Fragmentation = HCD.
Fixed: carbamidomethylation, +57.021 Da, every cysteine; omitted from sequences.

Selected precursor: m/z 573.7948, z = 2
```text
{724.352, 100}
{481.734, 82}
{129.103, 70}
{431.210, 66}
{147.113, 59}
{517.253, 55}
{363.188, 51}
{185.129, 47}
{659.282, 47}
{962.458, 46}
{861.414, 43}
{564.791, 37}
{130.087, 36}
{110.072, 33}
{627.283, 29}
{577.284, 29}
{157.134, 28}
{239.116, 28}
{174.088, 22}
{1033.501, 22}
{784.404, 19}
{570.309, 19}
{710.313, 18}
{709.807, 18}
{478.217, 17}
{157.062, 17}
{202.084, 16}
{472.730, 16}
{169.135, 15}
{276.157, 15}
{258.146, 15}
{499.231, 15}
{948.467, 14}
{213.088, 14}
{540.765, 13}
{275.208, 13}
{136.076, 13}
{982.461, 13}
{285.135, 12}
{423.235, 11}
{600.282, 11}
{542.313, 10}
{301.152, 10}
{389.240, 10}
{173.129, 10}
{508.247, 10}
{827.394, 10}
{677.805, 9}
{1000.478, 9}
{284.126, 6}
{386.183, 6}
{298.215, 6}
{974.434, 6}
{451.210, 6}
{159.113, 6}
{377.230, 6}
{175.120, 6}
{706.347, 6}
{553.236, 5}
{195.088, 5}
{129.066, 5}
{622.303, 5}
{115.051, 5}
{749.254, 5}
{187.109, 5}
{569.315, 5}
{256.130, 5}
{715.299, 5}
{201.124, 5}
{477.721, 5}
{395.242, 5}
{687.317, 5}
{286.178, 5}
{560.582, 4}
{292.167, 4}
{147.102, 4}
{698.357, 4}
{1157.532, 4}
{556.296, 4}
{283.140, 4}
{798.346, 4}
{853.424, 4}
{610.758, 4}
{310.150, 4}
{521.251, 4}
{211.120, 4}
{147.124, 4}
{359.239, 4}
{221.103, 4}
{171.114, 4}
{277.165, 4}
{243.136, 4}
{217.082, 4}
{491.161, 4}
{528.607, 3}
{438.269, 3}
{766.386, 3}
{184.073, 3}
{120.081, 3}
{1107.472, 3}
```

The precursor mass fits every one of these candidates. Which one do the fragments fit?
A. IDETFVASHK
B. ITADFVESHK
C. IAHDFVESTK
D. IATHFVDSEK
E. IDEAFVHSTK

Candidate D. Matched fragment ions of the b and y series: 4 for A, 7 for B, 7 for C, 18 for D and 4 for E.

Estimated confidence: 0.99
What each peak is:
y(6) 724.352
y(8)^2 481.734
y(1)-18 129.103
y(7)^2 431.210
y(1) 147.113
y(9)^2 517.253
y(3) 363.188
b(2) 185.129
y(8) 962.458
y(7) 861.414
prec-18^2 564.791
y(1)-17 130.087
immonium H 110.072
y(5) 577.284
a(2) 157.134
internal TH 239.116
y(9) 1033.501
b(7) 784.404
b(5) 570.309
y(4) 478.217
y(8)-18^2 472.730
y(2) 276.157
y(2)-18 258.146
internal HFVD 499.231
b(9)-18 982.461
internal HF 285.135
b(4) 423.235
a(5) 542.313
y(9)-18^2 508.247
b(9) 1000.478
internal THF 386.183
y(6)-18 706.347
a(4) 395.242
b(3) 286.178
b(8)-18 853.424
internal ATH 310.150
internal TH-28 211.120
internal TH-18 221.103
internal SE 217.082
b(7)-18 766.386
immonium F 120.081